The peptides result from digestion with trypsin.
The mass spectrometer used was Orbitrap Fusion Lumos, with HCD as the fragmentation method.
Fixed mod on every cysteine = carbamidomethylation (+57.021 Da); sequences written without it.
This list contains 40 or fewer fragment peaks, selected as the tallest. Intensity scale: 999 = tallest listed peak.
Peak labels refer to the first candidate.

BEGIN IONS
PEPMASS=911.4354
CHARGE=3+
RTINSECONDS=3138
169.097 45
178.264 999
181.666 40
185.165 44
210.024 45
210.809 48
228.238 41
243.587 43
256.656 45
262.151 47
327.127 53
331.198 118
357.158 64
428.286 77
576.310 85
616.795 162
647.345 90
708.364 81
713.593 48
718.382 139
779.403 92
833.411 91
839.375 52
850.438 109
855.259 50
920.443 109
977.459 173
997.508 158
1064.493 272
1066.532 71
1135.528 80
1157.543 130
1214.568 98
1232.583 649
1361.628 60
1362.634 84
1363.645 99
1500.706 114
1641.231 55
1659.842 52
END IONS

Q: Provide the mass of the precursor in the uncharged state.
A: 2731.284 Da, the result of (m/z minus 1.00728) times 3.

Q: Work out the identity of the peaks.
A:
262.151	y2 +SR
576.310	y5 +SVQ
647.345	y6 +A
718.382	y7 +A
833.411	y8 +D
920.443	y9 +S
977.459	y10 +G
1064.493	y11 +S
1135.528	y12 +A
1232.583	y13 +P
616.795	y13^2
1361.628	y14 +E
708.364	b7
779.403	b8 +A
850.438	b9 +A
997.508	b10 +F
1157.543	b11 +C
1500.706	b14 +LTE
1214.568	y13-H2O
169.097	int PA
1362.634	y14 isotope
1363.645	y14 2nd isotope

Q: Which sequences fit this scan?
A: LASGEHIAAFCLTEPASGSDAASVQSR [near certain]

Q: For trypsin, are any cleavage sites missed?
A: No.

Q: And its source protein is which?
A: Complex I assembly factor ACAD9, mitochondrial (ACAD9, A0A096N6M0, Papio anubis), residues 169 to 195.

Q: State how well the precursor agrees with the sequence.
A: Calc. m/z 911.4363, error -1.0 ppm.